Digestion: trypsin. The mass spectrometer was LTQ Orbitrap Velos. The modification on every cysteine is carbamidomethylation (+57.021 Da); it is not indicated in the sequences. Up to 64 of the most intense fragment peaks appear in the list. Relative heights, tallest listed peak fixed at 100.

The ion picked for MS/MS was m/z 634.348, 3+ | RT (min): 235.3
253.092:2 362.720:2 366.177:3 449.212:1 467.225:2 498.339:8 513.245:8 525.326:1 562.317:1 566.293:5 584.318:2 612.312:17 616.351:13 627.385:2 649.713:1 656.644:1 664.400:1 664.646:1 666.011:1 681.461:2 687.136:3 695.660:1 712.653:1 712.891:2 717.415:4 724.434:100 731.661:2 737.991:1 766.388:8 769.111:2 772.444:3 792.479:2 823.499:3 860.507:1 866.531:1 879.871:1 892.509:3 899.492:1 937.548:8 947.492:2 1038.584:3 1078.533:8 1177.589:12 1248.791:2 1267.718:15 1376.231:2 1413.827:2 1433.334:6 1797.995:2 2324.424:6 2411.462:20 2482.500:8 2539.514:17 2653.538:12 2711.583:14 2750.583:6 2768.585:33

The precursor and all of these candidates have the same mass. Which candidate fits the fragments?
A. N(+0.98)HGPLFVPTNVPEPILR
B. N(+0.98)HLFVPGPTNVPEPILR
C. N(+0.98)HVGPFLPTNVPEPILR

B: N(+0.98)HLFVPGPTNVPEPILR.

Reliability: very high
Matched peaks:
m/z 253.09: b2
m/z 362.72: y6++
m/z 366.18: b3
m/z 467.23: int(PGPTN)
m/z 498.34: y4
m/z 513.25: b4
m/z 566.29: int(PGPTNV)
m/z 584.32: a5
m/z 612.31: b5
m/z 627.39: y5
m/z 724.43: y6
m/z 766.39: b7
m/z 823.50: y7
m/z 937.55: y8
m/z 1038.58: y9
m/z 1078.53: b10
m/z 1177.59: b11